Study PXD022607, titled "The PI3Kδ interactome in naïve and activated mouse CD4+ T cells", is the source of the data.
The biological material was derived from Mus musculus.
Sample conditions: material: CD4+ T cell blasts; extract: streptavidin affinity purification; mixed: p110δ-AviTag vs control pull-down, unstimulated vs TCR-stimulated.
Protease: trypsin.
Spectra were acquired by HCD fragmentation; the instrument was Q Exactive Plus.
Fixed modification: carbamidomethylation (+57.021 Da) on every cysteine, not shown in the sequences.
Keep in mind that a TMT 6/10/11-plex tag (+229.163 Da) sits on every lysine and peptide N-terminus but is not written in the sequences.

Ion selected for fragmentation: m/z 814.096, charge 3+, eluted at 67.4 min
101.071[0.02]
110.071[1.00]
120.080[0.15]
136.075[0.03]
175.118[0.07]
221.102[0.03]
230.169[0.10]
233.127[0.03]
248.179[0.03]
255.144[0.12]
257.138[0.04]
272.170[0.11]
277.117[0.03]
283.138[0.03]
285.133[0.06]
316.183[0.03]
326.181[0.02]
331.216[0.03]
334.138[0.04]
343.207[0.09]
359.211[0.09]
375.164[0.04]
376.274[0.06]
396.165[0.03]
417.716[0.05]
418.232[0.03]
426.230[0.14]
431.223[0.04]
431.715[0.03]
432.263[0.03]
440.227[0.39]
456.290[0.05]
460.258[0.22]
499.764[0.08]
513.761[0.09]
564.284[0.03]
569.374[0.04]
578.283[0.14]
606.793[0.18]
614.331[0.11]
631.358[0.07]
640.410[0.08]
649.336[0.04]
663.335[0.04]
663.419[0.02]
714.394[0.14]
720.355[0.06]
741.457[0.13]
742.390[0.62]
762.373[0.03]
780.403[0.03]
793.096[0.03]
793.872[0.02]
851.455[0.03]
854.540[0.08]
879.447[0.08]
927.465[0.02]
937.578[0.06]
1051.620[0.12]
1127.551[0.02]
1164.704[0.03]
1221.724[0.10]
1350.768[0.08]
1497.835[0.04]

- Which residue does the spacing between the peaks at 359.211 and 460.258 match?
  gap=101.047; residue=threonine (T); residue mass=101.048

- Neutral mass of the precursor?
  2439.266 Da, the result of (m/z minus 1.00728) times 3.

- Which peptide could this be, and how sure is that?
  - ETPGQHFEGLNM(+15.99)LTALLAPR (confidence 99%)

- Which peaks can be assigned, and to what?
  imm H (110.071); b5 (742.390); b6^2+ (440.227); b2 (460.258); b9^2+ (606.793); imm F (120.080); a5 (714.394); b8^2+ (578.283); y7 (741.457); y2-NH3 (255.144); y10-CH4SO (1051.620); y2 (272.170); b4 (614.331); intact tag (230.169); y12-CH4SO (1221.724); b1 (359.211); b7^2+ (513.761); y3 (343.207); b6 (879.447); y6 (640.410); y8 (854.540); y13-CH4SO (1350.768); y1 (175.118); HF internal (285.133); y9-CH4SO (937.578); b11^2+ (720.355); y4 (456.290); y5 (569.374); FEG internal (334.138); HF-CO internal (257.138); b10^2+ (663.335); b6-H2O^2+ (431.223); y14-CH4SO (1497.835); b6-NH3^2+ (431.715); PGQ internal (283.138); a2 (432.263); a1 (331.216); FE internal (277.117); a6 (851.455); y11-CH4SO (1164.704); y3-NH3 (326.181); imm Q (101.071); b12^2+ (793.872)